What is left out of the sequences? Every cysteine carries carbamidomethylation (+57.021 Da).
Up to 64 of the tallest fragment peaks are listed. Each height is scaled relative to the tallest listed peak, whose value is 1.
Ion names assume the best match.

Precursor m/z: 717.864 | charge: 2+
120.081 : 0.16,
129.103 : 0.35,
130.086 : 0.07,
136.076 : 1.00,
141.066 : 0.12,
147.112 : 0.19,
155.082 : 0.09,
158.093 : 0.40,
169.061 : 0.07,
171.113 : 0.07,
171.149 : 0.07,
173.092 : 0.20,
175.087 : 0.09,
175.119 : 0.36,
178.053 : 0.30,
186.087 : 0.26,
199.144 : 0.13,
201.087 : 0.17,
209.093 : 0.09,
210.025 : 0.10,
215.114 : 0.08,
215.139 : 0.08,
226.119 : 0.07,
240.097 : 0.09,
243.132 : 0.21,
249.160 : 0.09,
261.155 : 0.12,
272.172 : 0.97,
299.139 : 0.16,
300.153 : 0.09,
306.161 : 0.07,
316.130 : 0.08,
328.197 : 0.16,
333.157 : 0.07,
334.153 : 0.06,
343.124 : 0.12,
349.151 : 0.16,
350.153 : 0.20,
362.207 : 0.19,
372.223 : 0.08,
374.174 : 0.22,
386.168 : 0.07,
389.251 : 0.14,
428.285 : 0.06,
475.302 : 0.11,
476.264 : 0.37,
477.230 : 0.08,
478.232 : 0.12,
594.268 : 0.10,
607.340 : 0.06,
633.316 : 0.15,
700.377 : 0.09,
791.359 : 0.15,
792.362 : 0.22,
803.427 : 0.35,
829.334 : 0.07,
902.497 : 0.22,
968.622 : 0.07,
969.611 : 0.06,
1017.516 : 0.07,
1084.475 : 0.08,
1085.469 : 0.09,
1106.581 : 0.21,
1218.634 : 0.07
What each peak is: y1 at 147.112, y3 at 389.251, y5 at 633.316, y7 at 803.427, y8 at 902.497, y10 at 1106.581, b2 at 201.087, b4 at 386.168, y1-H2O at 129.103, y1-NH3 at 130.086, y3-NH3 at 372.223, a2 at 173.092, Imm-F at 120.081
Leading candidate: AEQGFVGIEDNKK
Confidence: 0.99
Theoretical neutral mass: 1433.7151 Da
Explained intensity: 22%
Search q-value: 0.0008
Precursor neutral mass: 1433.713 Da
Order not shown by the fragments: A1-E2, G7-I8, E9-D10, N11-K12

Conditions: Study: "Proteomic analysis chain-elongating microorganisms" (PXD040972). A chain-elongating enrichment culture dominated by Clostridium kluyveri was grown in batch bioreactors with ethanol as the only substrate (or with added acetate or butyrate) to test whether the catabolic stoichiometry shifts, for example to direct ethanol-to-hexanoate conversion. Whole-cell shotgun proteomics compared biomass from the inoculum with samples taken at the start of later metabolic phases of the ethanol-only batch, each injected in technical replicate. Sample details: organism: Clostridium kluyveri-dominated enrichment culture; material: cell pellet; medium: mineral medium. Proteins were subjected to digestion with trypsin. Spectra from Q Exactive, fragmentation method HCD.